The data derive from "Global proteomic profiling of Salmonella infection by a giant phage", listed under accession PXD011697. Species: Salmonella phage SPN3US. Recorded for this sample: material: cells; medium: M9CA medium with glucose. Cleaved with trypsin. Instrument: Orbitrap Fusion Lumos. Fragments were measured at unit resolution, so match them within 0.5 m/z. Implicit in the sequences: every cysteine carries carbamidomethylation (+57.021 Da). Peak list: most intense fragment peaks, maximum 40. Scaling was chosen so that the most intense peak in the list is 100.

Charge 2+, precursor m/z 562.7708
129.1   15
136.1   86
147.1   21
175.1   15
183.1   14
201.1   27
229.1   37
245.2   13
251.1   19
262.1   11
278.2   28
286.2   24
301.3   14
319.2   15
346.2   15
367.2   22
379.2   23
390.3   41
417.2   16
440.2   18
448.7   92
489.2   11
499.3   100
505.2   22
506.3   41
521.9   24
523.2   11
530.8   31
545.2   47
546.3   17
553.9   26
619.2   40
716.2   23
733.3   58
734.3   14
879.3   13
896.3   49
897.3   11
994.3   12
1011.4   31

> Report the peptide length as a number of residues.
9 residues long.

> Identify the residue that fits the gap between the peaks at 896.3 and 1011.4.
The two peaks differ by 115.1; this matches aspartate (D), residue mass 115.0.

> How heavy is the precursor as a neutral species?
That works out to 1123.527 Da: (m/z − 1.00728) × 2.

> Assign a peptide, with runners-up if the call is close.
1) LDYNNDSRK (very strong, 99%)

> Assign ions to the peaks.
448.7: y7^2
136.1: imm(Y)
733.3: y6
896.3: y7
390.3: y3
506.3: b4 or y8^2
619.2: y5
229.1: b2
1011.4: y8
201.1: a2
553.9: p-18^2
286.2: y2-17
716.2: y6-17
505.2: y4
367.2: y6^2
147.1: y1
129.1: y1-18
734.3: y6 iso1
301.3: y5-18^2
879.3: y7-17
994.3: y8-17
897.3: y7 iso1
489.2: b4-17

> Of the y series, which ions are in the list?
y1, y3, y4, y5, y6, y7 and y8.

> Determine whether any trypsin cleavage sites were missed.
Missed cleavages: 1; C-terminal to R8.